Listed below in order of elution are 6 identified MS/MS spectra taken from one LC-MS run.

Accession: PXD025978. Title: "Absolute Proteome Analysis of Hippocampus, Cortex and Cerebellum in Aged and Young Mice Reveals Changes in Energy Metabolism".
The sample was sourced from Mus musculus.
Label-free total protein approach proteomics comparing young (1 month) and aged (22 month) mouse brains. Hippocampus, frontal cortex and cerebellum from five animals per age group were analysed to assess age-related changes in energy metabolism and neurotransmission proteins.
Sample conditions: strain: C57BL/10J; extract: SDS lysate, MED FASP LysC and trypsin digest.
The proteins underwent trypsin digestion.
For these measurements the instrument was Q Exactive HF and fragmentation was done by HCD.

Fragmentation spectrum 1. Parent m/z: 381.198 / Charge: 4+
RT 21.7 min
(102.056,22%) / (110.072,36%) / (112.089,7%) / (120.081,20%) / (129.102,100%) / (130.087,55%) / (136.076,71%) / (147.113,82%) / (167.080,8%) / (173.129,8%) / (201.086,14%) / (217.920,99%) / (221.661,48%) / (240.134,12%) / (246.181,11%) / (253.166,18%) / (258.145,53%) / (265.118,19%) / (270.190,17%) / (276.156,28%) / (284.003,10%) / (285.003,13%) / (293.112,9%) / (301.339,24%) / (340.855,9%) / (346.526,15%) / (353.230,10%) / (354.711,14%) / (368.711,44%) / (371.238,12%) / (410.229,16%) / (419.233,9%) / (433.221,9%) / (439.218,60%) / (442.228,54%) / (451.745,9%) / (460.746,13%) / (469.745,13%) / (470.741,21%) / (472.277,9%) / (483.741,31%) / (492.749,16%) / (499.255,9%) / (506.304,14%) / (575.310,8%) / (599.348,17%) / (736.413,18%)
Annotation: 147.113: y1 +K, 276.156: y2 +E, 439.218: y3 +Y, 270.190: b2 +LR, 371.238: b3 +T, 599.348: b5 +VE, 736.413: b6 +H, 368.711: b6^2, 442.228: b7^2 +M[+15.9949], 492.749: b8^2 +T, 129.102: y1-H2O, 130.087: y1-NH3, 258.145: y2-H2O, 253.166: b2-NH3, 353.230: b3-H2O, 433.221: b7-H2O^2, 483.741: b8-H2O^2, 265.118: internal YE-CO, 293.112: internal YE, 102.056: imm E, 110.072: imm H, 136.076: imm Y
Putative peptide: LRTVEHM[+15.9949]TVYEK
Reliability: high, 99%
Alternative assignments: none found

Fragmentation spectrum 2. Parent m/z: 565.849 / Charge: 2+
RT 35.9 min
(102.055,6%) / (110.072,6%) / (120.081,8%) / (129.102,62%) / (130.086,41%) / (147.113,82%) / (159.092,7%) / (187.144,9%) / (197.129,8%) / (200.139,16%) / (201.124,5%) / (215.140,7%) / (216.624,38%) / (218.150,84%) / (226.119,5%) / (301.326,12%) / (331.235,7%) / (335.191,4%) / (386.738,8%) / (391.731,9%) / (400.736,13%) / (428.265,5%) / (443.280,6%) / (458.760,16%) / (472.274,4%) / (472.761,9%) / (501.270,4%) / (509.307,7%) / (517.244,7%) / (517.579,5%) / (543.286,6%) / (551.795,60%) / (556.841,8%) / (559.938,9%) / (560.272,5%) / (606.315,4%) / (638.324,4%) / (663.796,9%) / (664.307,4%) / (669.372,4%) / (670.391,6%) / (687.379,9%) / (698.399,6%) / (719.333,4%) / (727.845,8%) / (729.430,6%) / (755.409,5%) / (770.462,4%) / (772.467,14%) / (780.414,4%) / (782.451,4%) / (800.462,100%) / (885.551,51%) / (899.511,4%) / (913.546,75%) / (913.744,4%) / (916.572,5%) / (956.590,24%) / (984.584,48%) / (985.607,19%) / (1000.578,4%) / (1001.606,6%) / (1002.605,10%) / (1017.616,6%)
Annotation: 147.113: y1 +K, 218.150: y2 +A, 331.235: y3 +I, 916.572: y9, 1017.616: y10 +T, 509.307: y10^2, 215.140: b2 +IT, 428.265: b4 +GR, 729.430: b7 +LTS, 800.462: b8 +A, 400.736: b8^2, 913.546: b9 +I, 984.584: b10 +A, 129.102: y1-H2O, 130.086: y1-NH3, 200.139: y2-H2O, 201.124: y2-NH3, 472.274: y5-NH3, 1000.578: y10-NH3, 197.129: b2-H2O, 782.451: b8-H2O, 391.731: b8-H2O^2, 187.144: a2, 772.467: a8, 885.551: a9, 956.590: a10, 556.841: parent-H2O^2
Putative peptide: ITGRLTSAIAK
Reliability: high, 99%
Alternative assignments: none found

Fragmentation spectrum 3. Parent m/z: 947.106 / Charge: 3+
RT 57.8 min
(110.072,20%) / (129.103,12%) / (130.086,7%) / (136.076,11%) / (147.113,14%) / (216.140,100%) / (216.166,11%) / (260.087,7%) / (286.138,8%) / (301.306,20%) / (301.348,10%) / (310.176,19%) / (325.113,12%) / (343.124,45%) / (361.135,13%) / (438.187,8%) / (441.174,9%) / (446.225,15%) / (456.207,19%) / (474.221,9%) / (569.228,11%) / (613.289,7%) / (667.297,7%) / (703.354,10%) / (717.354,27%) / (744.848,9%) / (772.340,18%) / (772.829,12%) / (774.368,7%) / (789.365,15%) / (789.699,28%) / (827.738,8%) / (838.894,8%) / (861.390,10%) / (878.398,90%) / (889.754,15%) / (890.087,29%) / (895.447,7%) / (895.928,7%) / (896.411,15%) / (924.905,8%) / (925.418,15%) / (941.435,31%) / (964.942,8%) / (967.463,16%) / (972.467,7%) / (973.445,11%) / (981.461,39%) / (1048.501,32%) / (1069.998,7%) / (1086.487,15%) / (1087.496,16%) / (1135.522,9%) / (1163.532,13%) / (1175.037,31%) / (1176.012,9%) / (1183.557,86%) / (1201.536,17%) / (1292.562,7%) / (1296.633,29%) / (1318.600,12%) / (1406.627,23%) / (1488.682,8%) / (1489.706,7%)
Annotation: 147.113: y1 +K, 310.176: y2 +Y, 667.297: y5 +NDQ, 878.398: y7 +PN, 1048.501: y9 +GL, 1163.532: y10 +D, 1292.562: y11 +E, 1406.627: y12 +N, 772.340: y13^2 +H, 889.754: y23^3, 260.087: b3 +GDS, 361.135: b4 +T, 474.221: b5 +L, 972.467: b9, 1086.487: b10 +N, 1183.557: b11 +P, 1296.633: b12 +L, 717.354: b13^2 +H, 774.368: b14^2 +N, 838.894: b15^2 +E, 896.411: b16^2 +D, 924.905: b17^2 +G, 981.461: b18^2 +L, 1201.536: b22^2, 129.103: y1-H2O, 130.086: y1-NH3, 861.390: y7-NH3, 925.418: y16-H2O^2, 1175.037: y20-NH3^2, 343.124: b4-H2O, 456.207: b5-H2O, 1135.522: b21-NH3^2, 446.225: a5, 941.435: parent-NH3^3, 286.138: internal DGL, 441.174: internal PNND, 569.228: internal PNNDQ, 613.289: internal PMNRN, 110.072: imm H, 136.076: imm Y, 890.087: y23^3 M+1, 1087.496: b10 M+1
Putative peptide: GDSTLPMNRNPLHNEDGLPNNDQYK
Reliability: high, 99%
Alternative assignments: none found

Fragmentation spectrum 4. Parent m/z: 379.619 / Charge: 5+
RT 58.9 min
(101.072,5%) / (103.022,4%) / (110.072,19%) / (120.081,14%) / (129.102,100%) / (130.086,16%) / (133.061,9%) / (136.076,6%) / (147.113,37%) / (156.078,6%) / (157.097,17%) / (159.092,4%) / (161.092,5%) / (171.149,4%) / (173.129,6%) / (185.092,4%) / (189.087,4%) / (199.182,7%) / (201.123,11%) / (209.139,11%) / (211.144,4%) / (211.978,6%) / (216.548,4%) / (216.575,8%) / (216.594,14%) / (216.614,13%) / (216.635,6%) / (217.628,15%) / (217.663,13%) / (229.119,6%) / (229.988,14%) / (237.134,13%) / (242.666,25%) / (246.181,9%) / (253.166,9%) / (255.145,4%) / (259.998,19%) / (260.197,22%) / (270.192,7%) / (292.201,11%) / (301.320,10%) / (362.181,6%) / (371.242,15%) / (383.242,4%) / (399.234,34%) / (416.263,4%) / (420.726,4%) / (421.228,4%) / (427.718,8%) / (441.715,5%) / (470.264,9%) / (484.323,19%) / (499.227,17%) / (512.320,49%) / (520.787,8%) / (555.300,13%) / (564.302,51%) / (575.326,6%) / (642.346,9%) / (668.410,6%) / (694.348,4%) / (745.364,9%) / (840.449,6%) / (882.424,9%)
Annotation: 147.113: y1 +K, 246.181: y2 +V, 383.242: y3 +H, 840.449: y6 +WRD, 420.726: y6^2, 470.264: y7^2 +V, 520.787: y8^2 +T, 564.302: y9^2 +S, 642.346: y11^2 +GV, 270.192: b2 +LR, 399.234: b3 +E, 512.320: b4 +I, 668.410: b6 +VG, 129.102: y1-H2O, 130.086: y1-NH3, 555.300: y9-H2O^2, 253.166: b2-NH3, 371.242: a3, 484.323: a4, 110.072: imm H, 159.092: imm W, 421.228: y6^2 M+1
Putative peptide: LREIVGVSTVWRDHVK
Reliability: high, 99%
Alternative assignments: none found

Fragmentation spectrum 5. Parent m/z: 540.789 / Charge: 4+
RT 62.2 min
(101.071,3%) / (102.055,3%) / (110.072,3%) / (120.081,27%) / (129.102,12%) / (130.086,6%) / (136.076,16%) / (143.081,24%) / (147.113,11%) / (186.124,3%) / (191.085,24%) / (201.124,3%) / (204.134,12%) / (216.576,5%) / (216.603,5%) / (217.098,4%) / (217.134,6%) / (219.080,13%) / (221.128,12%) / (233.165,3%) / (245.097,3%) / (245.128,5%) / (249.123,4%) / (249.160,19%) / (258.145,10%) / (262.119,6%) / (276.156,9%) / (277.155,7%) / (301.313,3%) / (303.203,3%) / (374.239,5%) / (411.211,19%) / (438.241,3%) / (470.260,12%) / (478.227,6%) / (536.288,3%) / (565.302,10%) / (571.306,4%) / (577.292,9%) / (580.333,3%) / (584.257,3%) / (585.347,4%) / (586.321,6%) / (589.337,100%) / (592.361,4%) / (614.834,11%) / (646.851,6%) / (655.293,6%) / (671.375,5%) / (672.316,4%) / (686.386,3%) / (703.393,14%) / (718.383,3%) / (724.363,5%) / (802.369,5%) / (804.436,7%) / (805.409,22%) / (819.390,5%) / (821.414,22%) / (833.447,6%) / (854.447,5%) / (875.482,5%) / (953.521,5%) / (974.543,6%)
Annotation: 147.113: y1 +K, 276.156: y2 +E, 565.302: y11^2, 614.834: y12^2 +V, 671.375: y13^2 +L, 672.316: b6, 819.390: b7 +F, 129.102: y1-H2O, 130.086: y1-NH3, 258.145: y2-H2O, 584.257: b5-NH3, 655.293: b6-NH3, 802.369: b7-NH3, 101.071: a1, 536.288: parent-H2O^4, 102.055: imm E, 120.081: imm F
Putative peptide: QMRQGAFLVNAARGGLVDEK
Reliability: fairly high, 90%
Alternative assignments: none found

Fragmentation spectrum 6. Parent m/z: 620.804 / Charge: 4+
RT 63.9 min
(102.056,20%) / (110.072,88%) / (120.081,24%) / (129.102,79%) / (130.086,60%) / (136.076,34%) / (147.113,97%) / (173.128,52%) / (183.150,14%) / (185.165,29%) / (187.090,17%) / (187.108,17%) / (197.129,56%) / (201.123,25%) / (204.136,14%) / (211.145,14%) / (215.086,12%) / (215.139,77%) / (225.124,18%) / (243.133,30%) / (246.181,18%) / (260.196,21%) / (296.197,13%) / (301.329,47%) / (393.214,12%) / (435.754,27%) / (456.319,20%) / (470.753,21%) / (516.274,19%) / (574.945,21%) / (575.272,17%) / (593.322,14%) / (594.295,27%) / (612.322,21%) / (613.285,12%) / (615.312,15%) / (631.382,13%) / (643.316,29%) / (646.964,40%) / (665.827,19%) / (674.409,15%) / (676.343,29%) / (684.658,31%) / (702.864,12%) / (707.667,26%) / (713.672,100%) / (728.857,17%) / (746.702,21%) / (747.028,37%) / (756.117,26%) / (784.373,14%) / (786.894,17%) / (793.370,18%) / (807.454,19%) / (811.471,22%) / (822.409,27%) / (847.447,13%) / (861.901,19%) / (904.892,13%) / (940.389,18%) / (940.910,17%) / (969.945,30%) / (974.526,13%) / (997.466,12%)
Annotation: 147.113: y1 +K, 260.196: y2 +L, 674.409: y6, 811.471: y7 +H, 974.526: y8 +Y, 728.857: y12^2, 793.370: y13^2 +E, 861.901: y14^2 +H, 574.945: y14^3, 613.285: y15^3 +D, 969.945: y16^2 +T, 646.964: y16^3, 684.658: y17^3 +L, 713.672: y18^3 +S, 746.702: y19^3 +V, 784.373: y20^3 +L, 243.133: b2 +EL, 129.102: y1-H2O, 130.086: y1-NH3, 676.343: y11-H2O^2, 225.124: b2-H2O, 102.056: a1, 215.139: a2, 173.128: internal SL-CO, 187.108: internal VS, 201.123: internal SL, 110.072: imm H, 136.076: imm Y
Putative peptide: ELVSLTDHESEEHYHLTEALK
Reliability: high, 99%
Alternative assignments: none found